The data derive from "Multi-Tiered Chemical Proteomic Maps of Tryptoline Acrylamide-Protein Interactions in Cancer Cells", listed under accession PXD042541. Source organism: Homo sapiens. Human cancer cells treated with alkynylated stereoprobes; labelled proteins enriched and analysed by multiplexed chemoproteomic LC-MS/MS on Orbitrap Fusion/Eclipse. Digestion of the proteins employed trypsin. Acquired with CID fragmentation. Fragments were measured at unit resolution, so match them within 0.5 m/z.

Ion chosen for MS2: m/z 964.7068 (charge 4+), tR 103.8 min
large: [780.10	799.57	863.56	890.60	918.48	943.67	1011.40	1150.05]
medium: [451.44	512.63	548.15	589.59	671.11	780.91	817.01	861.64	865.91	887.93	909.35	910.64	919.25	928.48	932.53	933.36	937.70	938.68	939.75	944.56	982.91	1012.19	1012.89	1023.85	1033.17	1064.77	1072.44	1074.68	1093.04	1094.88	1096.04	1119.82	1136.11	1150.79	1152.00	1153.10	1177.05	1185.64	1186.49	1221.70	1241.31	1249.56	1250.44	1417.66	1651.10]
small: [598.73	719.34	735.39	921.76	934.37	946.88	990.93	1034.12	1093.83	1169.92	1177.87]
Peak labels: {"y17 2+": 865.91, "y18 2+": 909.35, "y20 2+": 1011.40, "y21 2+": 1093.04, "y22 2+": 1150.05, "y23 2+": 1185.64, "y24 2+": 1249.56, "y25 3+": 887.93, "y26 3+": 921.76, "b5": 910.64, "y16-H2O 2+": 799.57, "a4": 735.39, "y19 2+ or y28 3+": 982.91}
Leading candidate: [TMTpro]-ITEDFIATYQANYGFSN[Deamidated]DGASSSTANVEDVHAR (35%)
Measured neutral mass: 3854.798 Da